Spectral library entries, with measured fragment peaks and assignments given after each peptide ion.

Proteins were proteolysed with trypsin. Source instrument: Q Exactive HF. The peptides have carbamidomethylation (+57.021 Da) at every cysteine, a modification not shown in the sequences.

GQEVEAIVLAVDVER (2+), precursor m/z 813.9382
"101.071","10" [imm(Q)]
"120.081","66"
"129.066","6"
"129.102","30"
"133.086","5"
"136.076","35"
"139.347","6"
"141.066","5"
"143.118","6" [internal AV-CO]
"147.113","8"
"158.092","8" [a2]
"159.091","6"
"163.071","7"
"169.061","23" [b2-NH3]
"171.113","10" [internal AV]
"173.128","9"
"175.119","52" [y1]
"183.113","5"
"185.165","7" [internal IV-CO]
"186.087","51" [b2]
"187.071","6"
"187.144","8"
"197.129","5"
"200.139","6"
"201.087","6" [internal EA]
"201.123","30" [internal EV-CO]
"211.145","8"
"212.103","6"
"213.160","5" [internal IV]
"215.139","7"
"228.134","7"
"229.118","7" [internal EV]
"230.114","6" [internal QE-CO]
"233.127","7"
"258.108","10" [internal QE]
"286.140","6" [internal AVD]
"298.102","7" [b3-NH3]
"315.130","61" [b3]
"329.183","7"
"341.566","6"
"369.178","7"
"386.204","6" [y3-NH3]
"403.230","24" [y3]
"414.199","6" [b4]
"446.131","6"
"518.258","20" [y4]
"584.304","11"
"614.276","19" [b6]
"617.323","30" [y5]
"688.362","55" [y6]
"748.369","8"
"788.431","8"
"801.449","67" [y7]
"803.348","7"
"900.513","100" [y8]
"931.486","8"
"1013.602","48" [y9]
"1084.635","76" [y10]
"1213.676","78" [y11]
"1312.747","30" [y12]
Match probability: 99%

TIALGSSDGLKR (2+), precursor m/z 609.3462
"101.071","3"
"102.055","3"
"116.070","3"
"120.081","5"
"125.146","3"
"129.102","17"
"129.342","3"
"130.086","4"
"136.076","3"
"143.118","3"
"147.113","5"
"157.097","6"
"157.133","13" [internal IA-CO]
"175.119","31" [y1]
"176.801","3"
"185.092","5"
"185.128","5" [internal IA]
"187.144","100" [a2]
"215.087","16"
"215.139","63" [b2]
"240.134","4" [internal LGS-H2O]
"244.166","17"
"258.145","4" [internal LGS]
"286.175","46" [b3]
"288.202","3"
"300.119","3"
"343.197","3"
"355.069","12"
"388.674","3"
"410.219","11" [y8++]
"451.262","13"
"466.761","14" [y9++]
"473.318","23" [y4]
"502.280","25" [y10++]
"588.344","4" [y5]
"675.377","4" [y6]
"762.410","12" [y7]
"819.430","73" [y8]
"833.367","3"
"917.489","3"
"932.512","31" [y9]
"944.515","3"
"980.433","3"
"1003.551","67" [y10]
Match probability: 99%

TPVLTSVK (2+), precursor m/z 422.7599
"120.081","23"
"127.086","8"
"129.102","28" [y1-H2O]
"130.086","25" [y1-NH3]
"136.075","13"
"143.117","9"
"147.112","38" [y1]
"153.101","9"
"155.080","8"
"157.132","9"
"158.092","14"
"169.096","3" [internal SV-H2O]
"169.133","44" [internal PV-CO]
"171.112","44" [a2]
"173.091","17"
"173.127","8"
"175.118","63"
"181.096","6" [b2-H2O]
"183.111","3"
"185.127","7"
"185.164","10" [internal VL-CO]
"187.106","7" [internal SV]
"187.143","16" [internal LT-CO]
"191.117","5"
"197.128","31" [internal PV]
"199.107","25" [b2]
"199.180","4"
"201.086","12"
"201.122","13"
"204.133","10"
"213.158","6" [internal VL]
"214.117","3"
"214.127","12"
"215.137","9" [internal LT]
"230.116","3"
"246.181","11" [y2]
"250.016","3"
"262.138","6"
"270.142","6"
"274.185","3"
"280.164","3" [b3-H2O]
"284.158","8"
"288.201","3"
"298.174","12" [b3]
"303.311","7"
"310.210","7" [internal PVL]
"333.212","19" [y3]
"366.283","10"
"372.235","100" [y7++]
"383.225","9"
"404.224","7"
"405.209","7"
"411.255","7" [b4]
"434.259","33" [y4]
"460.284","5"
"480.277","7"
"529.329","7" [y5-H2O]
"531.323","11"
"547.343","93" [y5]
"628.399","3" [y6-H2O]
"630.349","10"
"644.401","8"
"646.410","75" [y6]
"743.462","21" [y7]
Match probability: 99%

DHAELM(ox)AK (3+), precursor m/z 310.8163
"102.055","8" [imm(E)]
"110.071","18" [imm(H)]
"124.039","19"
"129.102","61" [y1-H2O]
"130.086","33" [y1-NH3]
"136.075","8"
"141.066","7"
"147.112","54" [y1]
"151.097","15"
"158.092","14"
"175.119","56"
"185.164","5"
"191.085","8"
"195.076","6"
"197.128","8"
"201.123","20" [y2-NH3]
"209.103","6" [internal HA]
"215.883","8"
"218.150","40" [y2]
"225.042","6"
"225.098","7" [a2]
"228.135","8"
"236.067","6"
"239.095","19"
"245.138","7"
"251.102","9"
"251.141","6"
"253.093","100" [b2]
"260.630","22"
"263.155","7"
"264.206","9"
"270.150","20"
"271.800","5"
"272.134","6"
"278.663","54"
"283.480","42"
"284.159","6"
"288.203","5"
"289.484","19" [p-CH4SO+++]
"289.668","7"
"290.146","15"
"301.187","32" [y3-CH4SO]
"303.178","7"
"303.334","9"
"306.118","13" [b3-H2O]
"324.130","78" [b3]
"343.208","24"
"348.130","13"
"360.174","27"
"365.186","41" [y3]
"393.191","5"
"405.172","5"
"415.727","7"
"416.229","9"
"416.261","32"
"416.717","23"
"435.159","5" [b4-H2O]
"453.171","53" [b4]
"456.257","5"
"483.266","6"
"520.249","7"
"525.303","7"
"548.244","14" [b5-H2O]
"566.256","18" [b5]
Match probability: 99%